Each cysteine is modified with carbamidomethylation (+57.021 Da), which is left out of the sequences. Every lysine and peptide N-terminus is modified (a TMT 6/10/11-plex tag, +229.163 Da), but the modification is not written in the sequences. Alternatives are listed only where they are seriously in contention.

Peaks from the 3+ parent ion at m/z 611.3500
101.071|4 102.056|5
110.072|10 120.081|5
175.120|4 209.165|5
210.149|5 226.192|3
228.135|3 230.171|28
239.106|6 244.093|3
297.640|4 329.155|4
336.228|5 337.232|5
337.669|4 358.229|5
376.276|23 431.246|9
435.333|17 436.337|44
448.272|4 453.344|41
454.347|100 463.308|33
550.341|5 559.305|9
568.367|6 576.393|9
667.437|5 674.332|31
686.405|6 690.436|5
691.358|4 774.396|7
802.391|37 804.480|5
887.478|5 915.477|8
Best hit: SNQDQILNNLSK
Match confidence: firm
Alternatives: n/a
PTMs: only the fixed ones
Elemental formula: C72[13C]8H136N20[15N]2O26
Theoretical neutral mass: 1831.0205 Da
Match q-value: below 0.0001
Protein's organism: Mus musculus
Precursor neutral mass: 1831.028 Da
Annotated peaks: 376.28: y1, 463.31: y2, 576.39: y3, 690.44: y4, 804.48: y5, 431.25: b2, 559.31: b3, 674.33: b4, 802.39: b5, 915.48: b6, 774.40: a5, 887.48: a6, 101.07: imm(Q), 230.17: tag ion

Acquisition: The sample derives from Mus musculus. The sample: material: skeletal muscle. Proteolysis was carried out with trypsin. Run on Q Exactive HF.